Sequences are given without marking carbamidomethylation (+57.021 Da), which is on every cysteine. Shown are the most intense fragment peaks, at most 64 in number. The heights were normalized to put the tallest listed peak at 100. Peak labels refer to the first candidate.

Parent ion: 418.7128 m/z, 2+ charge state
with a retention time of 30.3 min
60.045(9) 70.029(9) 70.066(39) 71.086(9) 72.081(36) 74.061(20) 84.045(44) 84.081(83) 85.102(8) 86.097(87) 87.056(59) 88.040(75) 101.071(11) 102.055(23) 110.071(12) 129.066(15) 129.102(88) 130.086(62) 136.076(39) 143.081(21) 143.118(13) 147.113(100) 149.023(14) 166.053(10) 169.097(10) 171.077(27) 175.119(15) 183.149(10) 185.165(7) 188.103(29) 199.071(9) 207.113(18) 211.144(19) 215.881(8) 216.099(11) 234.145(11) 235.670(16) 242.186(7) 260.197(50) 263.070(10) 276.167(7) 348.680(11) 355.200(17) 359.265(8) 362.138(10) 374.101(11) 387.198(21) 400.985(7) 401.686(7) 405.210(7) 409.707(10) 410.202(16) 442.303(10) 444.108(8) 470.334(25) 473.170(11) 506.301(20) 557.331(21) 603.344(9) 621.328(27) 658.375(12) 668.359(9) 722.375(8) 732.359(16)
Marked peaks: 147.11 (y1+), 260.20 (y2+), 359.27 (y3+), 506.30 (y4+), 621.33 (y5+), 722.38 (y6+), 216.10 (b2+), 129.10 (y1-H2O+), 130.09 (y1-NH3+), 242.19 (y2-H2O+), 442.30 (y4-CH4SO+), 557.33 (y5-CH4SO+), 658.38 (y6-CH4SO+), 199.07 (b2-NH3+), 87.06 (a1+), 188.10 (a2+), 409.71 (parent-H2O++), 410.20 (parent-NH3++), 362.14 (internal DM(ox)V), 72.08 (imm(V)), 74.06 (imm(T)), 84.08 (imm(K-NH3)), 86.10 (imm(L/I)), 88.04 (imm(D))
Best match: NTDM(ox)VLK (99%)
Mods: oxidation on M4
Elemental formula: C34H61N9O13S
Precursor mass error: +0.1 ppm
Intensity explained: 59%
Measured neutral mass: 835.411 Da

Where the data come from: Species: Segatella baroniae B14. Protein extraction, SDS-PAGE, in-gel tryptic digest, STAGE tips; nano-LC (C18, 110 min gradient) on Q Exactive HF-X, label-free quantification with MaxQuant. The sample: strain: B14; material: cells; medium: M2-B. Proteolysis was carried out with trypsin. The fragments were produced by HCD.